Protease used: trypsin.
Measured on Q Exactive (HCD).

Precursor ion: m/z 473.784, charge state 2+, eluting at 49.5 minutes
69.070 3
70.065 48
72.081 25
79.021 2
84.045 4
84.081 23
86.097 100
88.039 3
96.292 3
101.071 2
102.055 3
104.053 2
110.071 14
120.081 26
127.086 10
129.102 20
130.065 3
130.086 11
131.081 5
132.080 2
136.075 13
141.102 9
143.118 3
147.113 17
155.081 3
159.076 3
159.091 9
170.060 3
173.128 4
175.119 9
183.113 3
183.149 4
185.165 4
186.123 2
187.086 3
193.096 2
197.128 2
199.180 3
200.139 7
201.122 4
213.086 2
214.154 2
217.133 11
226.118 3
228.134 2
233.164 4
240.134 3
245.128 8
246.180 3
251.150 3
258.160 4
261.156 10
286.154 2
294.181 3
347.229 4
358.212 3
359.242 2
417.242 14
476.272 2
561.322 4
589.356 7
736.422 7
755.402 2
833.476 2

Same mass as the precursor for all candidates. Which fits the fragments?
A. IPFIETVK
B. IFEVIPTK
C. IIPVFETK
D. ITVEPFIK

A, that is, IPFIETVK. Matched b and y ions stand at 9 for A, 4 for B, 3 for C and 3 for D.

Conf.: 0.99
Peak identities: 147.113 = y1 +K, 246.180 = y2 +V, 347.229 = y3 +T, 476.272 = y4 +E, 589.356 = y5 +I, 736.422 = y6 +F, 833.476 = y7 +P, 417.242 = y7++, 358.212 = b3 +IPF, 129.102 = y1-H2O, 130.086 = y1-NH3, 183.149 = a2, 173.128 = int TV-CO, 183.113 = int TV-H2O, 201.122 = int TV, 217.133 = int PF-CO, 245.128 = int PF, 70.065 = P immonium, 72.081 = V immonium, 84.045 = E-H2O immonium, 84.081 = K-NH3 immonium, 86.097 = L/I immonium, 102.055 = E immonium, 120.081 = F immonium